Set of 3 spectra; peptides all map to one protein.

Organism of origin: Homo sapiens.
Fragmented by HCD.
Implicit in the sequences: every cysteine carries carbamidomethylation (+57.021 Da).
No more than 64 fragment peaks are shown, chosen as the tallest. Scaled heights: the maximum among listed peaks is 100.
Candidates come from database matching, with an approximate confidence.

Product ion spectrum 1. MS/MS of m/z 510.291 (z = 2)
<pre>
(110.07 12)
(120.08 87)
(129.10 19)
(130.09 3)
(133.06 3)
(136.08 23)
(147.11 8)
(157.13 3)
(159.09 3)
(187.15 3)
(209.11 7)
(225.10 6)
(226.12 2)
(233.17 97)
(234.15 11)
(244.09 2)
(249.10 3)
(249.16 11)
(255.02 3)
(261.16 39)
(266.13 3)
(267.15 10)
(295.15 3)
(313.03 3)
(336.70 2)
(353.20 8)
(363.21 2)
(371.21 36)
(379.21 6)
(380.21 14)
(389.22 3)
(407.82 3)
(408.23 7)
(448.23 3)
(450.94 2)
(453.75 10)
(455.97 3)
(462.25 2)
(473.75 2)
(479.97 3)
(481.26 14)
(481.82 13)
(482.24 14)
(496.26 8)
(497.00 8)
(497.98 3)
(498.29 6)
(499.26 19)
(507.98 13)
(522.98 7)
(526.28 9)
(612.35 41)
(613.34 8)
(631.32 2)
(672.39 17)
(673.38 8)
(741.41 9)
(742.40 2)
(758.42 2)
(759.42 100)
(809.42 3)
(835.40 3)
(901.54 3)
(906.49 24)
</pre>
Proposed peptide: LFFIQHSK
Estimated probability: 99%
Fragment matches:
759.42	y6
233.17	a2
120.08	imm F
612.35	y5
261.16	b2
371.21	y3
906.49	y7
499.26	y4
129.10	y1-H2O
482.24	y4-NH3
481.26	y4-H2O
380.21	y6++
110.07	imm H
234.15	y2
267.15	int(FF-CO)
453.75	y7++
526.28	int(FIQH)
741.41	y6-H2O
147.11	y1
353.20	y3-H2O
408.23	b3
225.10	int(HS)
379.21	int(IQH)
295.15	int(FF)
130.09	y1-NH3
389.22	int(FIQ)
266.13	int(QH)
742.40	y6-NH3

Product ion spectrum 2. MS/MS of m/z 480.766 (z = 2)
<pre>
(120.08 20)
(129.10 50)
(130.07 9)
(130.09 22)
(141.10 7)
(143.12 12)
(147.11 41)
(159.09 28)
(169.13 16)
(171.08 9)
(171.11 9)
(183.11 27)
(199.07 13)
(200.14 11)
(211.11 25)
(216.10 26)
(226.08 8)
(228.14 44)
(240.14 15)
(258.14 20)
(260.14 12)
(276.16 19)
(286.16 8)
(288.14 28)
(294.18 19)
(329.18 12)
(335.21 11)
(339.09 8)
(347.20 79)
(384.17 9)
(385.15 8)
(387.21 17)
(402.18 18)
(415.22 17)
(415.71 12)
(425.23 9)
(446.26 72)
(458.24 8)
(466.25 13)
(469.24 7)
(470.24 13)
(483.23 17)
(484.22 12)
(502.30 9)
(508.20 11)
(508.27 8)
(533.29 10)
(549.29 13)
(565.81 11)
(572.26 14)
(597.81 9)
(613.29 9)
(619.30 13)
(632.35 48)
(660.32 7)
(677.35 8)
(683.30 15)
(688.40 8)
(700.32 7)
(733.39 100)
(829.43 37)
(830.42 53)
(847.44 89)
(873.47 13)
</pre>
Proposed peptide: INTWVAEK
Estimated probability: 99%
Fragment matches:
733.39	y6
847.44	y7
347.20	y3
446.26	y4
830.42	y7-NH3
129.10	y1-H2O
632.35	y5
228.14	b2
147.11	y1
829.43	y7-H2O
288.14	int(TW)
159.09	imm W
216.10	int(NT)
211.11	b2-NH3
130.09	y1-NH3
258.14	y2-H2O
276.16	y2
402.18	int(NTW)
415.22	y7-H2O++
387.21	int(TWV)
260.14	int(TW-CO)
143.12	int(VA-CO)
415.71	y7-NH3++
329.18	b3
200.14	a2
171.11	int(VA)
384.17	int(NTW-H2O)
286.16	int(WV)
458.24	int(TWVA)

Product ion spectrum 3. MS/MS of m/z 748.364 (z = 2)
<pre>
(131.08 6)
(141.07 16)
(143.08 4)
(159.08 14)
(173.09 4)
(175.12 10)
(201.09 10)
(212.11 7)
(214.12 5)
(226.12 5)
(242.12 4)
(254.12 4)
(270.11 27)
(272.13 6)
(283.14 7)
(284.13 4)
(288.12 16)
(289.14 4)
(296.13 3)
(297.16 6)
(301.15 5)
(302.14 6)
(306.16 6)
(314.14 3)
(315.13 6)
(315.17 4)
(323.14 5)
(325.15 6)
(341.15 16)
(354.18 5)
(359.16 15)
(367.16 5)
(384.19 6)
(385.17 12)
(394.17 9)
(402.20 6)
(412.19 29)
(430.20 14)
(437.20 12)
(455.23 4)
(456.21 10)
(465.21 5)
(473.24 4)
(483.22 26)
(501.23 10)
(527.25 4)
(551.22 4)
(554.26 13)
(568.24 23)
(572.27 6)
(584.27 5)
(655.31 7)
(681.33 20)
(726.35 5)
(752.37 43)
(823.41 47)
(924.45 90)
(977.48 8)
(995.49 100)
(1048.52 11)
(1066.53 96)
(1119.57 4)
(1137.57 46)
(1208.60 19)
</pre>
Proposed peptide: GTEAAAATAAIMMMR
Estimated probability: 99%
Fragment matches:
995.49	y9
1066.53	y10
924.45	y8
823.41	y7
1137.57	y11
752.37	y6
412.19	b5-H2O
270.11	b3-H2O
483.22	b6-H2O
568.24	y4
681.33	y5
1208.60	y12
341.15	b4-H2O
288.12	b3
141.07	b2-H2O
359.16	b4
159.08	b2
430.20	b5
554.26	b7-H2O
437.20	y3
1048.52	y10-H2O
201.09	int(EA)
175.12	y1
501.23	b6
977.48	y9-H2O
655.31	b8-H2O
131.08	a2
306.16	y2
272.13	int(EAA)
302.14	int(TEA)
402.20	a5
572.27	b7
214.12	int(AAA)
726.35	b9-H2O
473.24	a6
284.13	int(TEA-H2O)
143.08	int(AA)
173.09	int(AT)
289.14	y2-NH3
315.17	int(AAAT)
254.12	int(EAA-H2O)
551.22	y4-NH3

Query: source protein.
Serpin B6 (SERPINB6, P35237).

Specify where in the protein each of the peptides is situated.
INTWVAEK (134-141), GTEAAAATAAIMMMR (327-341), LFFIQHSK (356-363).

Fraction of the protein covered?
31 of 376 residues covered (8%).